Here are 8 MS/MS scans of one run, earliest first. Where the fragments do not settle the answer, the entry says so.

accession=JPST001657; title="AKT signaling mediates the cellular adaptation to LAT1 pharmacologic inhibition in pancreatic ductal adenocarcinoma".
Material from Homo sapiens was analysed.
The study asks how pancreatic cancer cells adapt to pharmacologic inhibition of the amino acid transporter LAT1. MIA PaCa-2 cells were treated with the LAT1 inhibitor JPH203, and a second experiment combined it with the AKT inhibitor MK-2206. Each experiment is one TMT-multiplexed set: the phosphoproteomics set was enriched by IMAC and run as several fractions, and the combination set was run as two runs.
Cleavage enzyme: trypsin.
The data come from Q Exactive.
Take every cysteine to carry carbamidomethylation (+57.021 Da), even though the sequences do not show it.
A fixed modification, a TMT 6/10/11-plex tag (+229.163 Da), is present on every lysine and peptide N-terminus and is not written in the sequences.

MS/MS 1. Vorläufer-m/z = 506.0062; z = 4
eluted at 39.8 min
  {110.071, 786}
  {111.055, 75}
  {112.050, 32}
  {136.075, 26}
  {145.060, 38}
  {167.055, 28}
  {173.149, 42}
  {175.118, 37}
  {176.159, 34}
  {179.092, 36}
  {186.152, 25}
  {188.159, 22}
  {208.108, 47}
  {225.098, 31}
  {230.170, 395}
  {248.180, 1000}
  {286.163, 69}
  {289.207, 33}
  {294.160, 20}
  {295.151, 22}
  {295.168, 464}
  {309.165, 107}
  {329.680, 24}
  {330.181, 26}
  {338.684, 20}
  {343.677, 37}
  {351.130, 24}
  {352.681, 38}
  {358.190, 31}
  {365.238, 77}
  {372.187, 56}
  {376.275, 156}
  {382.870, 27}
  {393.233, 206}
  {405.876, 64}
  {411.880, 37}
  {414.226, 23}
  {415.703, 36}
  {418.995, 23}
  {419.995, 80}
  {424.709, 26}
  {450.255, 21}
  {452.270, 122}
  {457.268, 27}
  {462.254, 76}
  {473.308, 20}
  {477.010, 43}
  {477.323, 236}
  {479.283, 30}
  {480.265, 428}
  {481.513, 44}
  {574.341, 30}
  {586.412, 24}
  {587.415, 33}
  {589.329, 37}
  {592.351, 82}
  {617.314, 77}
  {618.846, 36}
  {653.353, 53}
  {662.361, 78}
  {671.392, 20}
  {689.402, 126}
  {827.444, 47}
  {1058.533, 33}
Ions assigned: no assignments
Proposed peptide: no reliable match

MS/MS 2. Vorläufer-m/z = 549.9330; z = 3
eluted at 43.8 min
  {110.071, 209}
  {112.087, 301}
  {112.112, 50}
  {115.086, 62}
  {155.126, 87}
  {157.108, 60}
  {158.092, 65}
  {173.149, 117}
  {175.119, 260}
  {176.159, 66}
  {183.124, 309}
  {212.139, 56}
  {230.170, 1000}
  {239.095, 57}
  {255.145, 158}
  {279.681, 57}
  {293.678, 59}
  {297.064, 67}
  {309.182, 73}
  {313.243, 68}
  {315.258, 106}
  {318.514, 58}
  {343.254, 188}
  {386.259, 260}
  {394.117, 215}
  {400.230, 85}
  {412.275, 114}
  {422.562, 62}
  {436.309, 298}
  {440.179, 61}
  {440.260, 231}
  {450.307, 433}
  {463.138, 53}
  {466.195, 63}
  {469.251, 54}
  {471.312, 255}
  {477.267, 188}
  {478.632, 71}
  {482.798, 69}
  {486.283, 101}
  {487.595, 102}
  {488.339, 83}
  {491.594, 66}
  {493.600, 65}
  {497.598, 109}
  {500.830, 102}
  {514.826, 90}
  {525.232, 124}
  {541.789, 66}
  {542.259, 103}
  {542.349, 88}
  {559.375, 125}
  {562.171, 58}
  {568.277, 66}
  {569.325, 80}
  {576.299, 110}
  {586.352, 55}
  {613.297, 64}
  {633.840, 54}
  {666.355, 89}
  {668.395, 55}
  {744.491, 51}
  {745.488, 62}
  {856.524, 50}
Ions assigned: no assignments
Proposed peptide: not identified

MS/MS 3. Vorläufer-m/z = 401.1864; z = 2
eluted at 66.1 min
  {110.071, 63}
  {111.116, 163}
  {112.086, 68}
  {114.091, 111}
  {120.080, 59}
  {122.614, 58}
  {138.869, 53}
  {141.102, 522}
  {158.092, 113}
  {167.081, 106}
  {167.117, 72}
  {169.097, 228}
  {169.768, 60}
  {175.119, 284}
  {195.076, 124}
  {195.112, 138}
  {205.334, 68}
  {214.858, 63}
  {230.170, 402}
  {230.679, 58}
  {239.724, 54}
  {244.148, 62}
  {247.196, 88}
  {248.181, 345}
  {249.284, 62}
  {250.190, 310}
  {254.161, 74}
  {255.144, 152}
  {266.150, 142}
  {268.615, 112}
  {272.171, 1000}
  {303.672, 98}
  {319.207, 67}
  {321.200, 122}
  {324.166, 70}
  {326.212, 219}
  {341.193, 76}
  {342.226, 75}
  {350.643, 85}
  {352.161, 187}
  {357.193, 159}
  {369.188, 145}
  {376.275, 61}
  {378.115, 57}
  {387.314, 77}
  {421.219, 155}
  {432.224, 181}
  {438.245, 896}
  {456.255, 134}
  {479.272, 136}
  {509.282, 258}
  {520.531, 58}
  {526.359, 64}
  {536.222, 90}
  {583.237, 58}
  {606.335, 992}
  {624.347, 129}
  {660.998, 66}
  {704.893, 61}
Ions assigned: no assignments
Proposed peptide: no reliable match

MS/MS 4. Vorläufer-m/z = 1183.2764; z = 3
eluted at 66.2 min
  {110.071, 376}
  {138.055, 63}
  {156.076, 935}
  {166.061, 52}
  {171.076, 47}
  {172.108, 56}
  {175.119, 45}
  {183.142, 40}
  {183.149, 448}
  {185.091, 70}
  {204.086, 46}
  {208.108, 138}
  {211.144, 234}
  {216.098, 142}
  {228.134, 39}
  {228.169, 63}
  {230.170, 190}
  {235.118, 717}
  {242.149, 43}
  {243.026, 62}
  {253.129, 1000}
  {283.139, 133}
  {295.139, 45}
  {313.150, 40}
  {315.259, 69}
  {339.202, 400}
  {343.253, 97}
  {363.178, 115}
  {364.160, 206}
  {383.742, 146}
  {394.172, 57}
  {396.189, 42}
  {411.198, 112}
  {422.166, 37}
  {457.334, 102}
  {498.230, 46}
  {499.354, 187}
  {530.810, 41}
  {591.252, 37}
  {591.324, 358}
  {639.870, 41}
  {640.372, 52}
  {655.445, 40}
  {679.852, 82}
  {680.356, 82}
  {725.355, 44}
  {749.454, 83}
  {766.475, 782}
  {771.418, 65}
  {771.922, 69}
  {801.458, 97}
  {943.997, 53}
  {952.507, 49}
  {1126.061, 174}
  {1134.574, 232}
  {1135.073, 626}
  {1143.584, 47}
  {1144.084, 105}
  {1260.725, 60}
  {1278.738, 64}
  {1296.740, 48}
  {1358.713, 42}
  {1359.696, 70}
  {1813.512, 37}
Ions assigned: no assignments
Proposed peptide: no reliable match

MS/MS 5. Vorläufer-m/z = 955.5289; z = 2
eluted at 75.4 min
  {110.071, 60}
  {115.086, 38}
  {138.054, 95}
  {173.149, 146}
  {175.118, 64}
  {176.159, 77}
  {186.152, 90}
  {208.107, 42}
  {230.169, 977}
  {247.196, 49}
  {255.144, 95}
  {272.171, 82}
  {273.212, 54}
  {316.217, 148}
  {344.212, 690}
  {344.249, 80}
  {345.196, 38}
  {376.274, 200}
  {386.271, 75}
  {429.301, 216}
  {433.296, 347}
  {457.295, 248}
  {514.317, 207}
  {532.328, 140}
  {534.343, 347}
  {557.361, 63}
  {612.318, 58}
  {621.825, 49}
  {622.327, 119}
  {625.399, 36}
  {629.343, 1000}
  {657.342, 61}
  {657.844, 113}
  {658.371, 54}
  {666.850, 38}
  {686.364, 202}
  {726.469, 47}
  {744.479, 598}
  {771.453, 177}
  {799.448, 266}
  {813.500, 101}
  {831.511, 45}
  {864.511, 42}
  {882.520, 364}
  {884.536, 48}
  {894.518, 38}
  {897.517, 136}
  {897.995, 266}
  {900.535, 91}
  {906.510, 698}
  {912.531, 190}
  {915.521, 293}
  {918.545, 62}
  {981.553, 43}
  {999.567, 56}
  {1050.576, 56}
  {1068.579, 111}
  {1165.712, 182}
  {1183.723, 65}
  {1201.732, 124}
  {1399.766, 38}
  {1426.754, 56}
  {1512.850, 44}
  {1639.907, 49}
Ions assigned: no assignments
Proposed peptide: no reliable match

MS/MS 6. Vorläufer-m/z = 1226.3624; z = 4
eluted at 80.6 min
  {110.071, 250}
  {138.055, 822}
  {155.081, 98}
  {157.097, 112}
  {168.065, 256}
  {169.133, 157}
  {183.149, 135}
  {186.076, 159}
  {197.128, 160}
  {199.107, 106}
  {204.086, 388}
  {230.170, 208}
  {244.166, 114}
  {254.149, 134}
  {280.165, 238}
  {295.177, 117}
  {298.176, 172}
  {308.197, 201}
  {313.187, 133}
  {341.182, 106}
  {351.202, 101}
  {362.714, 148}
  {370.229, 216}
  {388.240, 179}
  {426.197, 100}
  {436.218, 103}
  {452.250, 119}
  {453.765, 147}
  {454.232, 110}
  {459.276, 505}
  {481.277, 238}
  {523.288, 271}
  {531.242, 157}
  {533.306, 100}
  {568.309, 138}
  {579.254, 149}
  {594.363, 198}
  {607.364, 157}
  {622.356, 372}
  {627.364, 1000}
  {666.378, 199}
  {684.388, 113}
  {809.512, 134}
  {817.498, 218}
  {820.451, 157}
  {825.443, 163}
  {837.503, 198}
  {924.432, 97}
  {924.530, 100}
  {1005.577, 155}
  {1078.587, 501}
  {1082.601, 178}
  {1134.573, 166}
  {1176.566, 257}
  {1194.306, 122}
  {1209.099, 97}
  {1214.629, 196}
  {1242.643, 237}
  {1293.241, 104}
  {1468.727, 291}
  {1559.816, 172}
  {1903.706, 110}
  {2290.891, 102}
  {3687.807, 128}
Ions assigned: no assignments
Proposed peptide: not identified

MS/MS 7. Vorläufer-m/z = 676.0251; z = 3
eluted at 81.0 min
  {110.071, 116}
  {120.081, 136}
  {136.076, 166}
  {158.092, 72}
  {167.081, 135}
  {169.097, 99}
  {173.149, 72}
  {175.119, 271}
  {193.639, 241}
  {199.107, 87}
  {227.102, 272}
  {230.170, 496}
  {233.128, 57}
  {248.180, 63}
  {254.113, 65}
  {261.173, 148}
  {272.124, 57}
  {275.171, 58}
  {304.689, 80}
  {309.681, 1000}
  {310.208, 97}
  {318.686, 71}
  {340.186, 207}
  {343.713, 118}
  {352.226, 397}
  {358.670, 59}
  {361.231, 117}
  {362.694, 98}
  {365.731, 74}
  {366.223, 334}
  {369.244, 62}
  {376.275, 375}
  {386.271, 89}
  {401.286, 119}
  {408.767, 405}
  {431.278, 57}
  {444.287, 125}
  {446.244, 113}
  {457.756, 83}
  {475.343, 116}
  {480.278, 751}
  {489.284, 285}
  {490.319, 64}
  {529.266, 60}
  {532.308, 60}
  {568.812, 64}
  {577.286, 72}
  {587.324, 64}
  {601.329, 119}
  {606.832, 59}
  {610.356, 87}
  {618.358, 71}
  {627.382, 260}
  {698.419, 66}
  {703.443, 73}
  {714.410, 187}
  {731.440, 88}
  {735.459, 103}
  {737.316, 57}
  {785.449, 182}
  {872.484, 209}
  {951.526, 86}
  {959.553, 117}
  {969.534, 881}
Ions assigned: no assignments
Proposed peptide: not identified

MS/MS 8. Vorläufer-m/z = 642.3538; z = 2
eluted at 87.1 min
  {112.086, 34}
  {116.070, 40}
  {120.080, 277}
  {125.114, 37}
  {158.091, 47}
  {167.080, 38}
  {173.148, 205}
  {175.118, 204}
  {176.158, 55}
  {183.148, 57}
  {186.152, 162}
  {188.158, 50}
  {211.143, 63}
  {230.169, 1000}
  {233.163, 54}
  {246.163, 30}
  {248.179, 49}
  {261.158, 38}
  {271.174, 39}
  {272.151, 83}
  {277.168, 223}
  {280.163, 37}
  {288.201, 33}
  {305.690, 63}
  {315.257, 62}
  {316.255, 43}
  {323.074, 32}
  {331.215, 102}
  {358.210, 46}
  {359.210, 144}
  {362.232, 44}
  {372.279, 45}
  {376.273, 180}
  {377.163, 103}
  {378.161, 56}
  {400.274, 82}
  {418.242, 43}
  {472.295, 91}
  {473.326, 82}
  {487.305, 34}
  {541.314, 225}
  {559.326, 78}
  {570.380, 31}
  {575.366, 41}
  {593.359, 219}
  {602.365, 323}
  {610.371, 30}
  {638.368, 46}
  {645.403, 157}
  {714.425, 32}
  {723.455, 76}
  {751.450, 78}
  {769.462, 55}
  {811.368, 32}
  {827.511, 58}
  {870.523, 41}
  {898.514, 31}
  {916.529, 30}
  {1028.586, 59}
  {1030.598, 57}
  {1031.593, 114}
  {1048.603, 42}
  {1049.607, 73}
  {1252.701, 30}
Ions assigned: 175.12: y1 +R, 288.20: y2 +L, 645.40: y5 +PLF, 359.21: b1 +E, 472.30: b2 +L, 158.09: y1-NH3, 271.17: y2-NH3, 418.24: y3-NH3, 714.43: y6-H3PO4, 827.51: y7-H3PO4, 541.31: b3-H3PO4, 638.37: b4-H3PO4, 751.45: b5-H3PO4, 898.51: b6-H3PO4, 331.22: a1, 593.36: p-H3PO4²⁺, 358.21: PLF internal, 112.09: Imm-R-NH3, 120.08: Imm-F, 230.17: intact tag
Proposed peptide: ELS[Phospho]PLFLR 0.98
Explained intensity: 48%
Bond coverage: 5 of 7
Protein: Small subunit processome component 20 homolog (UTP20, O75691)